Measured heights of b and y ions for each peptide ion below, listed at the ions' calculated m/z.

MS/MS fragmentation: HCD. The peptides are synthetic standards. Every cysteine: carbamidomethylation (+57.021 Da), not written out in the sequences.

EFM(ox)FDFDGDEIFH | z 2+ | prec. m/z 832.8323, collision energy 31
156.08 (100.0) <y1>
277.12 (14.9) <b2>
303.15 (68.7) <y2>
416.23 (17.9) <y3>
424.15 (28.4) <b3>
545.27 (10.4) <y4>
660.30 (3.0) <y5>
694.78 (3.0) <y11++>
717.32 (35.8) <y6>
832.35 (35.8) <y7>
979.42 (40.3) <y8>
1094.44 (35.8) <y9>
1241.51 (35.8) <y10>
1388.55 (4.5) <y11>

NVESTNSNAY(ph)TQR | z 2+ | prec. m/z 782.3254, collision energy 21
175.12 (8.0) <y1>
214.12 (59.0) <b2>
303.18 (7.0) <y2>
343.16 (53.0) <b3>
404.23 (35.0) <y3>
430.19 (23.0) <b4>
531.24 (4.0) <b5>
611.25 (10.0) <y10++>
645.28 (18.0) <b6>
647.25 (30.0) <y4>
675.77 (100.0) <y11++>
718.29 (21.0) <y5>
725.30 (15.0) <y12++>
732.32 (13.0) <b7>
832.33 (33.0) <y6>
846.36 (8.0) <b8>
917.40 (19.0) <b9>
919.37 (51.0) <y7>
1033.41 (44.0) <y8>
1134.46 (29.0) <y9>
1160.43 (19.0) <b10>
1221.49 (83.0) <y10>
1261.47 (3.0) <b11>
1350.53 (34.0) <y11>

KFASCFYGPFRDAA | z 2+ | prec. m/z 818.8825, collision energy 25
276.17 (40.0) <b2>
347.21 (20.0) <b3>
676.34 (40.0) <y6>
733.36 (100.0) <y7>
738.84 (100.0) <b12++>
741.34 (20.0) <b6>
754.84 (20.0) <y13++>
774.36 (60.0) <b13++>
896.43 (80.0) <y8>
904.40 (40.0) <b7>
1043.49 (40.0) <y9>
1203.53 (20.0) <y10>
1290.56 (40.0) <y11>
1361.59 (60.0) <y12>
1508.66 (20.0) <y13>

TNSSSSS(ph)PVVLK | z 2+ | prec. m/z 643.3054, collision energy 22
147.11 (20.0) <y1>
216.10 (84.0) <b2>
260.20 (43.0) <y2>
303.13 (27.0) <b3>
359.27 (19.0) <y3>
390.16 (6.0) <b4>
477.19 (6.0) <b5>
535.76 (11.0) <y10++>
555.39 (19.0) <y5>
592.78 (13.0) <y11++>
722.38 (16.0) <y6>
809.42 (26.0) <y7>
896.45 (45.0) <y8>
927.35 (7.0) <b9>
983.48 (42.0) <y9>
1026.41 (13.0) <b10>
1070.51 (100.0) <y10>
1139.50 (7.0) <b11>

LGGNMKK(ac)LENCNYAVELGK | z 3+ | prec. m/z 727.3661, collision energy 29
147.11 (21.0) <y1>
171.11 (39.0) <b2>
204.13 (73.0) <y2>
228.13 (14.0) <b3>
317.22 (68.0) <y3>
342.18 (5.0) <b4>
386.21 (13.0) <b7++>
446.26 (66.0) <y4>
473.22 (12.0) <b5>
507.28 (6.0) <b9++>
527.26 (14.0) <y9++>
545.33 (47.0) <y5>
564.30 (16.0) <b10++>
584.28 (6.0) <y10++>
601.31 (15.0) <b6>
616.37 (100.0) <y6>
644.31 (17.0) <b11++>
771.42 (46.0) <b7>
779.43 (69.0) <y7>
782.87 (13.0) <b13++>
854.44 (25.0) <y14++>
884.50 (37.0) <b8>
893.47 (61.0) <y8>
932.44 (5.0) <b16++>
1005.49 (21.0) <y17++>
1013.54 (29.0) <b9>
1017.49 (7.0) <b18++>
1034.00 (52.0) <y18++>
1053.50 (34.0) <y9>
1127.59 (7.0) <b10>
1167.55 (30.0) <y10>
1296.59 (16.0) <y11>
1409.67 (6.0) <y12>

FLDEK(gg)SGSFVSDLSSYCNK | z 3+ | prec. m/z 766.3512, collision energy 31
147.11 (10.0) <y1>
261.16 (52.0) <b2>
376.19 (13.0) <b3>
421.19 (34.0) <y3>
505.23 (5.0) <b4>
584.25 (25.0) <y4>
612.80 (8.0) <b10++>
671.28 (48.0) <y5>
747.37 (15.0) <b5>
758.31 (100.0) <y6>
871.40 (34.0) <y7>
978.45 (12.0) <b8>
986.42 (28.0) <y8>
1073.46 (81.0) <y9>
1125.52 (24.0) <b9>
1172.53 (15.0) <y10>
1224.59 (7.0) <b10>

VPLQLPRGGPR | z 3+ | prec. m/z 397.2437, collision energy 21
197.13 (3.3) <b2>
376.73 (3.3) <y7++>
440.76 (18.3) <y8++>
497.30 (45.0) <y9++>
545.83 (100.0) <y10++>

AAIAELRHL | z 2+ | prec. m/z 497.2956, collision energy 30
132.10 (1.0) <y1>
143.08 (13.0) <b2>
256.17 (22.0) <b3>
269.16 (6.0) <y2>
327.20 (7.0) <b4>
334.20 (3.0) <y5++>
369.72 (23.0) <y6++>
425.26 (9.0) <y3>
426.26 (45.0) <y7++>
431.75 (5.0) <b8++>
456.25 (3.0) <b5>
461.78 (14.0) <y8++>
538.35 (24.0) <y4>
667.39 (40.0) <y5>
725.43 (8.0) <b7>
738.43 (100.0) <y6>
851.51 (24.0) <y7>
862.49 (2.0) <b8>
922.55 (2.0) <y8>

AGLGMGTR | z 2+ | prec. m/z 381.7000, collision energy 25
129.07 (4.0) <b2>
175.12 (2.0) <y1>
232.62 (1.0) <y4++>
242.15 (5.0) <b3>
299.17 (3.0) <b4>
317.67 (11.0) <y6++>
333.19 (18.0) <y3>
464.23 (18.0) <y4>
521.25 (100.0) <y5>
634.33 (12.0) <y6>
691.36 (14.0) <y7>

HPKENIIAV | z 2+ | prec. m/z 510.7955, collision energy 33
118.09 (32.0) <y1>
189.12 (65.0) <y2>
235.12 (28.0) <b2>
302.21 (3.0) <y3>
303.65 (3.0) <b5++>
360.20 (46.0) <b6++>
363.21 (3.0) <b3>
393.74 (26.0) <y7++>
416.74 (12.0) <b7++>
452.26 (2.0) <b8++>
492.26 (3.0) <b4>
606.30 (23.0) <b5>
719.38 (100.0) <b6>
786.47 (7.0) <y7>
832.47 (22.0) <b7>
883.52 (10.0) <y8>
903.50 (9.0) <b8>

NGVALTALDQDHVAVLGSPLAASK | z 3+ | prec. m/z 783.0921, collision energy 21
172.07 (16.3) <b2>
234.14 (2.2) <y2>
271.14 (69.6) <b3>
305.18 (1.1) <y3>
342.18 (22.8) <b4>
376.22 (1.1) <y4>
455.26 (12.0) <b5>
556.31 (5.4) <b6>
586.36 (3.3) <y6>
627.35 (3.3) <b7>
667.84 (3.3) <b13++>
673.39 (3.3) <y7>
682.88 (1.1) <y14++>
703.36 (6.5) <b14++>
730.41 (17.4) <y8>
740.43 (2.2) <b8>
746.91 (3.3) <y15++>
752.89 (8.7) <b15++>
804.42 (14.1) <y16++>
809.43 (5.4) <b16++>
837.94 (1.1) <b17++>
843.49 (7.6) <y9>
860.97 (18.5) <y17++>
896.48 (27.2) <y18++>
942.56 (4.3) <y10>
947.01 (55.4) <y19++>
1003.55 (34.8) <y20++>
1013.60 (4.3) <y11>
1039.07 (100.0) <y21++>
1088.60 (3.3) <y22++>

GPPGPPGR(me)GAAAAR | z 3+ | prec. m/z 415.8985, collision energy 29
155.08 (11.0) <b2>
175.12 (2.0) <y1>
420.74 (2.0) <y9++>
469.27 (8.0) <y10++>
497.78 (15.0) <y11++>
546.31 (100.0) <y12++>

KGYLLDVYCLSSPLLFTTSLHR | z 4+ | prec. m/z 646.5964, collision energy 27
175.12 (8.0) <y1>
462.27 (11.0) <b4>
476.76 (4.0) <b8++>
487.77 (7.0) <y8++>
512.29 (8.0) <y4>
544.62 (10.0) <y14+++>
556.78 (7.0) <b9++>
575.36 (10.0) <b5>
592.84 (72.0) <y10++>
598.98 (8.0) <y15+++>
613.34 (14.0) <y5>
636.36 (38.0) <y11++>
679.88 (89.0) <y12++>
690.38 (43.0) <b6>
714.39 (35.0) <y6>
736.42 (66.0) <y13++>
789.45 (100.0) <b7>
816.43 (58.0) <y14++>
861.46 (51.0) <y7>
897.96 (16.0) <y15++>
952.51 (52.0) <b8>
974.54 (26.0) <y8>
1087.63 (5.0) <y9>
1112.54 (26.0) <b9>
1184.68 (16.0) <y10>
1358.74 (4.0) <y12>

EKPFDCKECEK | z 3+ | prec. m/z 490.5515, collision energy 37
147.11 (41.5) <y1>
258.14 (25.6) <b2>
276.16 (19.5) <y2>
309.15 (3.7) <b5++>
347.17 (6.1) <y5++>
427.18 (70.8) <y6++>
436.19 (61.0) <y3>
484.69 (23.2) <y7++>
558.23 (51.2) <y8++>
565.23 (70.8) <y4>
597.75 (9.8) <b9++>
606.75 (100.0) <y9++>
662.27 (9.8) <b10++>
670.80 (2.4) <y10++>
693.32 (35.4) <y5>
777.32 (7.3) <b6>
853.35 (54.9) <y6>
968.38 (87.8) <y7>
1115.45 (61.0) <y8>